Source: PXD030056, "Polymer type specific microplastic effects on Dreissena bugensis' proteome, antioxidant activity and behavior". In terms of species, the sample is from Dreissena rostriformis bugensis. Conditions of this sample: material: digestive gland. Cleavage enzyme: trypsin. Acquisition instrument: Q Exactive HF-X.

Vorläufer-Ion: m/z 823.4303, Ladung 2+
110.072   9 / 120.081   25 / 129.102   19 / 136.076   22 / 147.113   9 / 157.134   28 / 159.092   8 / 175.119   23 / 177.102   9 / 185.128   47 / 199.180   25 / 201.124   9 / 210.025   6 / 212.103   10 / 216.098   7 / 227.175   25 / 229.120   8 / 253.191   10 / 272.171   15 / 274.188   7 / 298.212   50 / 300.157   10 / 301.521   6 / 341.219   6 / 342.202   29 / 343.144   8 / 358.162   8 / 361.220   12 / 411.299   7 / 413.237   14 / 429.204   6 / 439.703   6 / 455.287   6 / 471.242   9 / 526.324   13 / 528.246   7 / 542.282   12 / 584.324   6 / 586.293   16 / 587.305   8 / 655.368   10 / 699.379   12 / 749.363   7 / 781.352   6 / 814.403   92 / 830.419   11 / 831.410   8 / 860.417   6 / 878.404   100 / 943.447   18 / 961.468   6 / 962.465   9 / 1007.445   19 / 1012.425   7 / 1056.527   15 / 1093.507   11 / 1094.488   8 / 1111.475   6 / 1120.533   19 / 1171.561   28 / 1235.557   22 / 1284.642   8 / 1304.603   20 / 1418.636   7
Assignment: AILLDLEPGTM[Oxidation]DSVR
Est. probability: 99%
Modified residues: oxidation on M11
Share of listed intensity explained: 56%
Bond coverage: 10 of 14
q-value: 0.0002
Protein match: Tubulin beta chain (DPMN_082856, A0A9D3Y8V0)
Residues the ladder does not order: A1-I2, G9-D12
Matched peaks: 157.134 [a2], 175.119 [y1], 185.128 [b2], 274.188 [y2], 298.212 [b3], 342.202 [internal LLD], 358.162 [internal DLE], 361.220 [y3], 411.299 [b4], 439.703 [y8²⁺], 455.287 [internal ILLD], 471.242 [internal LDLE], 526.324 [b5], 781.352 [y7], 814.403 [y8-CH4SO], 878.404 [y8], 943.447 [y9-CH4SO], 1007.445 [y9], 1056.527 [y10-CH4SO], 1120.533 [y10], 1171.561 [y11-CH4SO], 1235.557 [y11], 1284.642 [y12-CH4SO]
Probably co-isolated: LINPNMMMLGQEPR, charge 2, m/z 822.41; its peaks: 227.175 [b2], 272.171 [y2], 341.219 [b3], 586.293 [y5], 699.379 [y6], 830.419 [y7]